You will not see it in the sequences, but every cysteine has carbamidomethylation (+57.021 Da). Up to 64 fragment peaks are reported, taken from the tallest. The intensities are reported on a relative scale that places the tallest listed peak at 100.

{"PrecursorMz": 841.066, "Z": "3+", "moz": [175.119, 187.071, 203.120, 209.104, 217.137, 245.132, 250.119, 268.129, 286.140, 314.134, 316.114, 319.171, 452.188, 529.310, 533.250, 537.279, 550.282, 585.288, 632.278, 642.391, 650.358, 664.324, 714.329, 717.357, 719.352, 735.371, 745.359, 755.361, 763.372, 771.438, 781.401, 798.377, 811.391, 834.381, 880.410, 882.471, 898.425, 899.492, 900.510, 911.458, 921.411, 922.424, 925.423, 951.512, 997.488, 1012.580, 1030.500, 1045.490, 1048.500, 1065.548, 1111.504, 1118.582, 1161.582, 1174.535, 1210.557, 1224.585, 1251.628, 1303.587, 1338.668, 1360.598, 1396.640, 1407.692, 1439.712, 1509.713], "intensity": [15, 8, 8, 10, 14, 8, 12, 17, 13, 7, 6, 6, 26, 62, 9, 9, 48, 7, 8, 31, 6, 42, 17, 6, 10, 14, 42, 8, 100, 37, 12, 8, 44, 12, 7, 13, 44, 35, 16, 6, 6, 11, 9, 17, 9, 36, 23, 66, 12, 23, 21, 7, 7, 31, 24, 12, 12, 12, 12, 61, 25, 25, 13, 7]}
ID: AHNEPTIPSTIGEEFSFNPFMR
Confidence in the match: 0.99
Next best: -
Elemental formula: C113H165N29O35S | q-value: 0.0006 | Precursor neutral mass: 2520.176 Da | Stretches of unproven order: A1-H2, N3-E4, P5-I7, P8-T10, P19-M21
Explained peaks:
175.119: y(1)+ +R
550.282: y(4)+ +PFM
664.324: y(5)+ +N
811.391: y(6)+ +F
898.425: y(7)+ +S
1045.490: y(8)+ +F
1174.535: y(9)+ +E
1303.587: y(10)+ +E
1360.598: y(11)+ +G
209.104: b(2)+ +AH
452.188: b(4)+ +NE
763.372: b(7)+ +PTI
1048.500: b(10)+ +PST
1161.582: b(11)+ +I
533.250: y(4)-NH3+
880.410: y(7)-H2O+
632.278: b(6)-H2O+
745.359: b(7)-H2O+
1030.500: b(10)-H2O+
187.071: internal-GE
268.129: internal-PST-H2O
286.140: internal-PST
316.114: internal-GEE
585.288: internal-PSTIGE

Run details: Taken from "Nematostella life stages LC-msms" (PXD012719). Source organism: Nematostella vectensis. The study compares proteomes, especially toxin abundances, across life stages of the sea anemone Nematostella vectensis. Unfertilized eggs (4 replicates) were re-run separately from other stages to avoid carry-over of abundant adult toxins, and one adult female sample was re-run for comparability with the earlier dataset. The digesting enzyme was trypsin. Mass spectrometer: Q Exactive. Peaks come from MaxQuant's processed lists, in which most multiply charged fragments are given as 1+.